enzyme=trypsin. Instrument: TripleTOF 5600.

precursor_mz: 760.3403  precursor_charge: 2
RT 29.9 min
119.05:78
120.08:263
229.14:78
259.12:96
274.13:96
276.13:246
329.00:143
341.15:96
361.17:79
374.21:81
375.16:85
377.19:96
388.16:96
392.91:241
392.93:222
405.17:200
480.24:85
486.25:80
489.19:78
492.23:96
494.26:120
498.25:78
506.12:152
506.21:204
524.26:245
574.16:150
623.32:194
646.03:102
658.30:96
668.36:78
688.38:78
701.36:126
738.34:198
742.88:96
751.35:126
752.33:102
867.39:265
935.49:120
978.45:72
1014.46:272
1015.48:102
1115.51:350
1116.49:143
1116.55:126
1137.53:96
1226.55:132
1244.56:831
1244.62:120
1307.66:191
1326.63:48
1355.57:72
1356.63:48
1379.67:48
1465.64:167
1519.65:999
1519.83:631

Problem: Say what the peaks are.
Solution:
  120.08 imm(F)
  276.13 b2+
  377.19 a3+
  405.17 b3+
  489.19 b4-NH3+
  623.32 y5+
  738.34 y6+
  867.39 y7+
  1014.46 y8+
  1115.51 y9+
  1226.55 y10-H2O+
  1244.56 y10+
  1355.57 y11-NH3+

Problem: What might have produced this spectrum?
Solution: FQETFEDVFSDR, 99%